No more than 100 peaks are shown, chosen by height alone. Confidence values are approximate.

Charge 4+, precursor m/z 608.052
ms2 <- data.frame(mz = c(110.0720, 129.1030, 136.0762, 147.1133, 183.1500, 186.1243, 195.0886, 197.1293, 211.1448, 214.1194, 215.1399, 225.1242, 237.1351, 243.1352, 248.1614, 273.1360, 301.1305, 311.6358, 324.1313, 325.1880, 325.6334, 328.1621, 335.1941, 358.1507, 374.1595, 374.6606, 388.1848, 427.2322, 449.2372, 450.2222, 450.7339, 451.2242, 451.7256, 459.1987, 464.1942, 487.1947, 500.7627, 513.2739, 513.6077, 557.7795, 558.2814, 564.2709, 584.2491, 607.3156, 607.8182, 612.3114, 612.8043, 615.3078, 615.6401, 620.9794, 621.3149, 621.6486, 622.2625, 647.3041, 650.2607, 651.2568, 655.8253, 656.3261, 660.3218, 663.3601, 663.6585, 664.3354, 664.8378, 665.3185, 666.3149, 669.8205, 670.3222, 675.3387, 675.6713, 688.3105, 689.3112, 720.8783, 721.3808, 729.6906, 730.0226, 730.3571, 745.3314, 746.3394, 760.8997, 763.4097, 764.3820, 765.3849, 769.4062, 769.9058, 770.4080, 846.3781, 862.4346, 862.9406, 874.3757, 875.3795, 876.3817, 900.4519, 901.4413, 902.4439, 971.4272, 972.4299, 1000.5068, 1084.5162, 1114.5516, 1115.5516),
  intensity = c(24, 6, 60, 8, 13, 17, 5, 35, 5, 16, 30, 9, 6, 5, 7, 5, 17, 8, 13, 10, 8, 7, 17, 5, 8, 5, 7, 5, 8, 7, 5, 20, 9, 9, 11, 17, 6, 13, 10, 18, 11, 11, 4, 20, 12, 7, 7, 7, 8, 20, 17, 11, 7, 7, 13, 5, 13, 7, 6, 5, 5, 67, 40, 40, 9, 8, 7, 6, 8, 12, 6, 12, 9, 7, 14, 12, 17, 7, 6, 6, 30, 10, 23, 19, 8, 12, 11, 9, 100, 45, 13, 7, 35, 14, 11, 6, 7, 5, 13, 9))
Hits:
* ELYYHGEPLNVNVHVTNN[Deamidated]STK (prob. 80%)
* ELYYHGEPLNVNVHVTN[Deamidated]NSTK (prob. 15%)
Organism: Homo sapiens
Matched peaks for the leading candidate: 874.3757: b7-H2O | 664.3354: y12(2+) | 136.0762: immonium Y | 875.3795: b7-H2O+i | 664.8378: y12(2+)+i | 665.3185: y6 | 901.4413: y8 | 215.1399: a2 | 764.3820: y7 | 110.0720: immonium H | 769.4062: y14(2+) | 620.9794: y17(3+) | 451.2242: y8(2+) | 769.9058: y14(2+)+i | 557.7795: y10(2+) | 487.1947: internal-YHGE | 621.3149: y17(3+)+i | 745.3314: b6-H2O | 186.1243: internal-NV-CO | 335.1941: y3 | 301.1305: internal-YH | 214.1194: internal-NV | 902.4439: y8+i | 730.0226: y19(3+)+i | 513.2739: y14(3+) | 324.1313: internal-HGE | 1114.5516: y10 | 655.8253: y12-NH3(2+) | 876.3817: b7-H2O+2i | 183.1500: internal-PL-CO | 730.3571: y19(3+)+2i | 720.8783: y13(2+) | 688.3105: b5-H2O | 862.4346: y16(2+) | 558.2814: y10(2+)+i | 464.1942: internal-YYH | 564.2709: y5 | 621.6486: y17(3+)+2i | 971.4272: b8-H2O | 765.3849: y7+i | 513.6077: y14(3+)+i | 325.1880: internal-PLN | 451.7256: y8(2+)+i | 862.9406: y16(2+)+i | 225.1242: b2-H2O | 721.3808: y13(2+)+i | 1115.5516: y10+i | 770.4080: y14(2+)+2i | 147.1133: y1 | 675.6713: y18(3+)+i | 388.1848: b3-H2O | 328.1621: internal-NVN | 1000.5068: y9 | 656.3261: y12-NH3(2+)+i | 746.3394: b6-H2O+i | 248.1614: y2 | 729.6906: y19(3+) | 450.2222: y4 | 647.3041: y6-H2O | 675.3387: y18(3+) | 760.8997: y14-NH3(2+) | 237.1351: internal-VH | 500.7627: y9(2+) | 129.1030: y1-H2O | 972.4299: b8-H2O+i | 689.3112: b5-H2O+i | 243.1352: b2 | 211.1448: internal-PL | 195.0886: internal-HG | 1084.5162: b9-H2O | 358.1507: internal-YHG | 427.2322: internal-NVNV | 273.1360: internal-YH-CO

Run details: Sample: Homo sapiens. Proteins were cut into peptides with trypsin. These are HCD spectra.